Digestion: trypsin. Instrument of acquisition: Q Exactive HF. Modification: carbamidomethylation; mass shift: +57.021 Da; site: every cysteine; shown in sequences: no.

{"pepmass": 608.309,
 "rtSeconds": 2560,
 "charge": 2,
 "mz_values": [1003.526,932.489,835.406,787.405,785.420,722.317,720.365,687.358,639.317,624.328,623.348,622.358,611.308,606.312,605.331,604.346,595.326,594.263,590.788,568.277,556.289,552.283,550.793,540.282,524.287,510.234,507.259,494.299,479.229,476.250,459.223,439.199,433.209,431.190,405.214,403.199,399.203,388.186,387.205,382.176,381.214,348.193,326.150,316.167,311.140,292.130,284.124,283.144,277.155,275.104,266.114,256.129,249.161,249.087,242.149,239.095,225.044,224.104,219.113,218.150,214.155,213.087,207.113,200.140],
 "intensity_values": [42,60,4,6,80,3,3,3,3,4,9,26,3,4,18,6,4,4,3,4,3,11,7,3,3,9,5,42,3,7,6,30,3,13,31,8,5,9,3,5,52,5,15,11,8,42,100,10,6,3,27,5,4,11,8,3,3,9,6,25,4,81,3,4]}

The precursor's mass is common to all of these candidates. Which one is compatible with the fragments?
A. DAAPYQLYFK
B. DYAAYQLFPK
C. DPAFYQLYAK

Choice C (DPAFYQLYAK).

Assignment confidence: 99%
Peak labels:
200.140,y2-H2O
213.087,b2
214.155,int QL-CO
218.150,y2
219.113,int AF
242.149,int QL
249.161,int LY-CO
256.129,a3
266.114,b3-H2O
277.155,int LY
283.144,int FY-CO
284.124,b3
292.130,int YQ
311.140,int FY
316.167,int PAF
348.193,int LYA
381.214,y3
382.176,int AFY
403.199,a4
405.214,int YQL
431.190,b4
439.199,int FYQ
476.250,int QLYA
479.229,int PAFY
494.299,y4
510.234,int AFYQ
550.793,y9++
552.283,int FYQL
568.277,int YQLY
605.331,y5-NH3
622.358,y5
722.317,b6
785.420,y6
835.406,b7
932.489,y7
1003.526,y8